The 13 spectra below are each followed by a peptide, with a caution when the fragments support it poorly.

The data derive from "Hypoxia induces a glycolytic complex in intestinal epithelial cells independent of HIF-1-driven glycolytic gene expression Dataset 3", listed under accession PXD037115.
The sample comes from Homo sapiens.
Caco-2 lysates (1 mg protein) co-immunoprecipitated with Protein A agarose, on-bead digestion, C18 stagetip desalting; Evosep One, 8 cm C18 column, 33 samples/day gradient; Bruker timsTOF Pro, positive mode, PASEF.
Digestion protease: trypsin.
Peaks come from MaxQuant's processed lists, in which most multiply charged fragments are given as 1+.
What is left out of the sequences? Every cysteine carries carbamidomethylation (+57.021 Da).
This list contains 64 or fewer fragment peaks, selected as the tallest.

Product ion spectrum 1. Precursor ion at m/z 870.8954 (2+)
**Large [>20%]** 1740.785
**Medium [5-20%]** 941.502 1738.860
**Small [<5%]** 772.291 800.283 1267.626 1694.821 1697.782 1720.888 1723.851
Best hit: TEDEMGHPEIGDAIAR - 60%
Observed mass: 1739.776 Da
Peaks accounted for: 772.291 a7 | 800.283 b7 | 941.502 y9 | 1740.785 precursor

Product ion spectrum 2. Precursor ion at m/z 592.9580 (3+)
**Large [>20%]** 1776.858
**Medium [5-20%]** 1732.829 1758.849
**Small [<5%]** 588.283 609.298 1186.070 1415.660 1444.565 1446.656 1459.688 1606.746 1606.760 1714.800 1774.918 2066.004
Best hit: GIFNGFSVTLKEDGVR plus a calcium ion in place of two protons (+37.947 Da), site not determined - 40%
Observed mass: 1775.852 Da
Peaks accounted for: 1446.656 b13 | 1459.688 y13 | 1606.760 y14 | 1776.858 precursor

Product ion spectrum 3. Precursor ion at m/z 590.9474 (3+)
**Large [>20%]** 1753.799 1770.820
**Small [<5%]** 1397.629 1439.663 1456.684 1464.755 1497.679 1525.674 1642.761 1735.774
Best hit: no confident match
Observed mass: 1769.820 Da

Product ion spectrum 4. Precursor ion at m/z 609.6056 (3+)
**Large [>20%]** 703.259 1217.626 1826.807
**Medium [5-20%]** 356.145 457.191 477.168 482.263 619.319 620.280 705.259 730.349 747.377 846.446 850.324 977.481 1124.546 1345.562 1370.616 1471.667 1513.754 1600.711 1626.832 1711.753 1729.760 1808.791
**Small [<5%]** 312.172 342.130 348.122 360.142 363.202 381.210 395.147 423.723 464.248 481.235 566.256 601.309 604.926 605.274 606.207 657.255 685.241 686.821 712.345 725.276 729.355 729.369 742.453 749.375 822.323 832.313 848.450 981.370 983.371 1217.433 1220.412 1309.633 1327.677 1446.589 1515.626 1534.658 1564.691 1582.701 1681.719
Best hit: PEETMDFMVQHTSFK - 99%
Monoisotopic mass: 1825.8015 Da
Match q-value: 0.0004
From protein: Sulfotransferase 1A3 (SULT1A3, P0DMM9)
Observed mass: 1825.795 Da
Peaks accounted for: 342.130 int(EET-18) | 348.122 int(TMD) | 356.145 b3 | 360.142 int(EET) | 363.202 y3-18 | 381.210 y3 | 423.723 y7(2+) | 457.191 b4 | 464.248 y4-18 | 482.263 y4 | 601.309 y5-18 | 619.319 y5 | 685.241 b6-18 | 703.259 b6 | 729.369 y6-18 | 730.349 y6-17 | 747.377 y6 | 832.313 b7-18 | 846.446 y7 | 850.324 b7 | 977.481 y8 | 981.370 b8 | 1124.546 y9 | 1345.562 b11 | 1370.616 y11 | 1446.589 b12 | 1471.667 y12 | 1515.626 b13-18 | 1582.701 y13-18 | 1600.711 y13 | 1711.753 y14-18 | 1729.760 y14 | 1826.807 precursor

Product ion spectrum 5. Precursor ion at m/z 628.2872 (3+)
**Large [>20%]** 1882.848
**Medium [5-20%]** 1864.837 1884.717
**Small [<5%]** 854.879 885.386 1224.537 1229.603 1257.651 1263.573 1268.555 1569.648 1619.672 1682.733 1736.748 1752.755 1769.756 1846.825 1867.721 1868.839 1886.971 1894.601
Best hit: LSLEGDHSTPPSAYGSVK + a calcium ion in place of two protons (+37.947 Da) (site open) - 40%
Observed mass: 1881.840 Da
Peaks accounted for: 885.386 y17(2+) | 1569.648 y15 | 1619.672 b16-18 | 1682.733 y16 | 1736.748 b17 | 1769.756 y17 | 1882.848 precursor

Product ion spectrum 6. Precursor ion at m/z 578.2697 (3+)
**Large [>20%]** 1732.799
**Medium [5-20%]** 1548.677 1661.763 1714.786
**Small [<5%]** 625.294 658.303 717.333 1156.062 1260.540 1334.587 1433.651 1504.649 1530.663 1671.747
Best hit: not identified
Observed mass: 1731.787 Da

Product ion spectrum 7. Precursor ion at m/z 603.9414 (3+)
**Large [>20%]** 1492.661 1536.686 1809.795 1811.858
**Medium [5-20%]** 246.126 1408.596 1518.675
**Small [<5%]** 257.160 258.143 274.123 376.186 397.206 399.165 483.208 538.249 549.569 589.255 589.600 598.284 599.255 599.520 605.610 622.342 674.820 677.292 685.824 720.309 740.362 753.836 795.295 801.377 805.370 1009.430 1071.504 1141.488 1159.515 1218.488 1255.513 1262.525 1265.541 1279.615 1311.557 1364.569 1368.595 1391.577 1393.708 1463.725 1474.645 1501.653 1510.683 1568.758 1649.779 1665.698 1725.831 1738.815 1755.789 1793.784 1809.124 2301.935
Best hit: CIPALDSLTPANEDQK with a calcium ion in place of two protons (+37.947 Da) (unlocalised) - 40%
Observed mass: 1808.802 Da
Peaks accounted for: 246.126 a2 | 257.160 y2-18 | 258.143 y2-17 | 274.123 b2 | 720.309 y13(2+) | 795.295 b7 | 801.377 y7 | 1009.430 b9 | 1159.515 b11-18 | 1255.513 y11 | 1368.595 y12 | 1518.675 y14-18 | 1536.686 y14 | 1649.779 y15 | 1809.795 precursor

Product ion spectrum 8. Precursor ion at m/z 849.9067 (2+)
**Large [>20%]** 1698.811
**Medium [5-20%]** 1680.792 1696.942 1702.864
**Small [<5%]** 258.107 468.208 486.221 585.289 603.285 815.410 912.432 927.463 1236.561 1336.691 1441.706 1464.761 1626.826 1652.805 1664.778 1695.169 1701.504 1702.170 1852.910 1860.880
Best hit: EQLDVTTSEYEKEK - 90%
Monoisotopic mass: 1697.7996 Da
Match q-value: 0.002
From protein: 60 kDa heat shock protein, mitochondrial (HSPD1, P10809)
Observed mass: 1697.799 Da
Peaks accounted for: 258.107 b2 | 468.208 b4-18 | 486.221 b4 | 585.289 b5 | 912.432 y7 | 1441.706 y12 | 1698.811 precursor

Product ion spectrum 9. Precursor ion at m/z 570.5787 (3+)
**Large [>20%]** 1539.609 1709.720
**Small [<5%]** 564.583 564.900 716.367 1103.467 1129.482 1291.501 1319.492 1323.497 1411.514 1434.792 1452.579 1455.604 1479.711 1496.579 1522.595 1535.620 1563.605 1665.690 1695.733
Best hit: no confident match
Observed mass: 1708.714 Da

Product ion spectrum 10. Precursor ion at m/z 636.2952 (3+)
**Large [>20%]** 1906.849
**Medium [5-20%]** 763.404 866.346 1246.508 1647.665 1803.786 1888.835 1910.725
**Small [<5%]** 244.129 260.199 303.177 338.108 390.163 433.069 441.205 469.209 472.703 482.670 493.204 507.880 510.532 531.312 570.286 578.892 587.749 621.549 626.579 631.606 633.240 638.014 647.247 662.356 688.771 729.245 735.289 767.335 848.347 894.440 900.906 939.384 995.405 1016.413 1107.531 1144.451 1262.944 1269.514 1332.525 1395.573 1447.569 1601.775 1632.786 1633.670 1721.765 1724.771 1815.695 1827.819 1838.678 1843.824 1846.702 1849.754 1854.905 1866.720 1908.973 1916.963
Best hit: NATNVEQSFMTMAAEIK with a sodium ion in place of a proton (+21.982 Da); the site is not settled - 90%
From protein: Ras-related protein Rab-1A (RAB1A, P62820)
Observed mass: 1905.864 Da
Peaks accounted for: 260.199 y2 | 531.312 y5 | 662.356 y6 | 763.404 y7 | 848.347 b8-18 | 866.346 b8 | 894.440 y8 | 995.405 b9-18 | 1144.451 b10 | 1447.569 b13 | 1647.665 b15 | 1721.765 y15 | 1906.849 precursor

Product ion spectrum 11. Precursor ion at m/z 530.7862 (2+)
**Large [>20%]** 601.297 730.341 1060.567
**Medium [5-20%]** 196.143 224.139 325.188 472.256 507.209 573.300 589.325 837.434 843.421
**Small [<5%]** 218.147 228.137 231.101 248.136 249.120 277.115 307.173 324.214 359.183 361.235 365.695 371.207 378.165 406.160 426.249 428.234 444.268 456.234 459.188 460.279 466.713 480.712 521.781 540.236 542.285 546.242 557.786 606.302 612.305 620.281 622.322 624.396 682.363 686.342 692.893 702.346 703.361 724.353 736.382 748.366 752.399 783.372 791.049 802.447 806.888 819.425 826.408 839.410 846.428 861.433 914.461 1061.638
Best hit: unidentified
Observed mass: 1059.558 Da

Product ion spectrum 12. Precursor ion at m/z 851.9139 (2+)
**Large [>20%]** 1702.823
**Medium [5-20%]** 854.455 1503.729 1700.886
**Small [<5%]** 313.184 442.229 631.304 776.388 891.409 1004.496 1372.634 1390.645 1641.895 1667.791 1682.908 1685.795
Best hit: AQLEEQLDNETKER - 90%
Monoisotopic mass: 1701.8170 Da
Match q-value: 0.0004
From protein: Myosin-9 (MYH9, P35579)
Observed mass: 1701.813 Da
Peaks accounted for: 313.184 b3 | 442.229 b4 | 631.304 y10(2+) | 776.388 y6 | 891.409 y7 | 1004.496 y8 | 1372.634 y11-18 | 1390.645 y11 | 1503.729 y12 | 1702.823 precursor

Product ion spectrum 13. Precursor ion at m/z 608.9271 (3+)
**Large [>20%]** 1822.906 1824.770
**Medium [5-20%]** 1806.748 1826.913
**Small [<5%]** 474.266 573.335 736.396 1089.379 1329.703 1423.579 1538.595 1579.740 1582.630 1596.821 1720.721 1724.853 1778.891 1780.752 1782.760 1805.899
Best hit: NKDQGTYEDYVEGLR, carrying a calcium ion in place of two protons (+37.947 Da) at an undetermined site - 40%
Observed mass: 1823.759 Da
Peaks accounted for: 474.266 y4 | 573.335 y5 | 736.396 y6 | 1089.379 b9 | 1582.630 y13 | 1824.770 precursor